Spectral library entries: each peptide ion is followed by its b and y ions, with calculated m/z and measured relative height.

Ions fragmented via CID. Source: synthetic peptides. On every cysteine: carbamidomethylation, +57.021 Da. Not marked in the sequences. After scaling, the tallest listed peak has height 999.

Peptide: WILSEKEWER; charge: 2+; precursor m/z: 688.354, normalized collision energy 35
300.171	239	b2
304.162	34	y2
374.193	8	y5++
413.255	72	b3
438.714	8	y6++
482.230	99	y7++
490.241	193	y3
500.287	52	b4
536.777	16	b8++
538.772	999	y8++
595.314	253	y9++
601.298	90	b9++
619.283	276	y4
629.329	84	b5
747.378	307	y5
757.424	40	b6
876.421	184	y6
886.467	115	b7
963.453	666	y7
1072.546	39	b8
1076.537	882	y8
1189.621	25	y9
1201.589	143	b9

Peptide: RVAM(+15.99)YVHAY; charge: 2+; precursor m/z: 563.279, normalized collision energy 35
182.081	20	y1
245.126	1	y4++
253.118	46	y2
256.177	3	b2
319.160	3	b5++
327.214	3	b3
368.694	12	b6++
390.177	114	y3
400.176	2	y6++
435.694	1	y7++
437.224	999	b7++
472.742	702	b8++
474.249	30	b4
485.229	1	y8++
489.246	10	y4
637.313	43	b5
652.309	6	y5
736.381	359	b6
799.344	5	y6
870.381	4	y7
873.440	91	b7
944.477	7	b8
969.450	3	y8

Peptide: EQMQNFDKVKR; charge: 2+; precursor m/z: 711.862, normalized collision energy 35
258.108	84	b2
303.214	236	y2
323.206	28	y5++
389.149	120	b3
402.282	182	y3
511.224	56	b8++
517.208	178	b4
530.377	981	y4
583.311	697	y9++
624.806	177	b10++
631.250	118	b5
645.404	654	y5
647.340	999	y10++
778.319	18	b6
792.473	290	y6
893.346	245	b7
906.516	389	y7
1021.441	77	b8
1034.574	276	y8
1120.509	145	b9
1165.615	316	y9
1248.604	351	b10
1293.673	163	y10

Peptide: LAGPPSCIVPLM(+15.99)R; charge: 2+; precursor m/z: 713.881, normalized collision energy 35
242.150	5	b3
322.154	10	y2
339.203	11	b4
435.238	12	y3
436.255	7	b5
452.741	3	y7++
496.257	3	y8++
523.287	18	b6
532.291	999	y4
544.783	22	y9++
593.310	508	y10++
621.820	658	y11++
631.360	156	y5
657.339	52	y12++
683.318	65	b7
744.444	58	y6
796.402	79	b8
895.471	565	b9
904.474	50	y7
991.506	23	y8
992.523	20	b10
1088.559	97	y9
1105.607	10	b11
1185.612	13	y10
1242.633	10	y11
1252.643	19	b12
1313.670	1	y12

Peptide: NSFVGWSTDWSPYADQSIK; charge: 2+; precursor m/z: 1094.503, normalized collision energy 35
347.229	13	y3
349.151	67	b3
448.219	47	b4
475.287	54	y4
505.241	13	b5
590.314	99	y5
655.307	8	y11++
661.352	77	y6
691.320	104	b6
749.346	8	y13++
778.352	41	b7
824.415	27	y7
842.386	14	y14++
870.897	38	y15++
879.400	15	b8
920.431	128	y16++
921.468	999	y8
994.427	285	b9
1008.500	816	y9
1037.481	25	y18++
1180.506	190	b10
1194.579	343	y10
1267.538	265	b11
1309.606	219	y11
1364.591	10	b12
1410.654	288	y12
1497.686	705	y13
1527.654	52	b13
1598.691	56	b14
1683.765	139	y14
1713.718	51	b15
1740.786	372	y15
1839.855	57	y16
1841.777	40	b16
1928.809	20	b17
1986.923	2	y17

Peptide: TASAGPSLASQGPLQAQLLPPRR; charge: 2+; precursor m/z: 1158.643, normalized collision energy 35
388.183	14	b5
428.273	38	y3
485.235	37	b6
525.326	293	y4
572.267	53	b7
638.410	95	y5
644.896	43	y11++
673.407	72	y12++
685.352	36	b8
737.436	44	y13++
751.494	113	y6
756.389	69	b9
780.952	115	y14++
816.471	162	y15++
843.421	57	b10
873.013	264	y16++
879.552	105	y7
916.529	109	y17++
950.589	999	y8
965.055	323	y18++
971.479	71	b11
993.566	646	y19++
1028.501	299	b12
1029.084	299	y20++
1071.587	82	b22++
1072.600	512	y21++
1078.648	120	y9
1191.732	75	y10
1238.638	101	b14
1288.785	175	y11
1345.806	203	y12
1366.696	29	b15
1437.733	55	b16
1473.865	36	y13
1560.897	161	y14
1565.792	64	b17
1631.934	151	y15
1678.876	80	b18
1745.018	8	y16
1791.960	115	b19
1832.050	33	y17
1929.103	26	y18

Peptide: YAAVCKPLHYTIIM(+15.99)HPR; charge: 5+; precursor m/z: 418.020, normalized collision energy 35
137.082	34	y3+++
175.119	82	y1
186.094	27	y4+++
205.119	30	y3++
235.108	246	b2
261.483	115	y6+++
272.172	236	y2
295.165	13	y7+++
306.145	72	b3
335.179	80	y5++
347.173	92	b6++
347.516	92	b9+++
349.520	176	y8+++
391.721	213	y6++
395.699	229	b7++
409.231	999	y3
435.553	41	b11+++
442.245	163	y7++
452.241	61	b8++
465.252	427	y11+++
473.248	58	b12+++
520.771	232	b9++
523.776	400	y8++
556.266	109	y4
561.294	665	y13+++
565.244	28	b5
592.306	88	y9++
594.316	233	y14+++
602.303	23	b10++
617.996	98	y15+++
648.848	42	y10++
652.826	28	b11++
669.350	87	y5
693.339	12	b6
697.374	62	y11++
709.368	19	b12++
761.422	23	y12++
765.911	21	b13++
782.434	23	y6
790.392	1	b7
839.428	1	b14++
841.437	2	y13++
883.482	18	y7
903.476	2	b8
1040.535	1	b9
1046.545	1	y8

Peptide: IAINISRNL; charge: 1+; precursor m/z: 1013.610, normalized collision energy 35
298.213	6	b3
402.246	16	y3
412.255	97	b4
489.278	30	y4
525.340	49	b5
602.362	32	y5
612.372	21	b6
716.405	47	y6
768.473	297	b7
829.489	23	y7
882.516	235	b8
900.526	999	y8

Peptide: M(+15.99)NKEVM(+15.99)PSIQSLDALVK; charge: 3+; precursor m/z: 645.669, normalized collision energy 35
246.181	35	y2
262.086	15	b2
309.649	5	b5++
329.710	5	y6++
359.265	31	y3
373.226	5	y7++
383.167	279	b6++
390.181	12	b3
430.302	62	y4
431.694	42	b7++
437.256	90	y8++
475.210	331	b8++
493.798	81	y9++
519.223	42	b4
531.752	419	b9++
537.314	10	y10++
545.329	149	y5
585.840	999	y11++
595.781	376	b10++
618.292	253	b5
639.297	31	b11++
658.413	187	y6
659.358	155	y12++
695.839	68	b12++
708.892	14	y13++
745.445	601	y7
753.352	40	b13++
765.327	634	b6
773.413	13	y14++
788.871	36	b14++
837.461	39	y15++
845.413	97	b15++
873.504	821	y8
894.947	230	b16++
949.412	74	b8
986.588	269	y9
1062.496	84	b9
1073.620	23	y10
1170.673	203	y11
1190.554	1	b10
1277.586	1	b11

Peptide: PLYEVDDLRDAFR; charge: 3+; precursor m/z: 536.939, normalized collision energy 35
175.119	4	y1
197.116	1	y3++
211.144	53	b2
254.629	1	y4++
322.187	1	y2
332.680	3	y5++
374.207	18	b3
389.222	672	y6++
393.224	28	y3
446.735	46	y7++
503.250	24	b4
504.249	34	y8++
508.251	13	y4
553.783	71	y9++
602.318	13	b5
618.304	68	y10++
644.314	3	b11++
664.353	1	y5
699.836	999	y11++
717.345	20	b6
756.378	173	y12++
777.437	5	y6
832.372	133	b7
892.464	2	y7
945.456	1	b8
1007.490	4	y8
1101.557	1	b9
1235.601	1	y10
1287.622	1	b11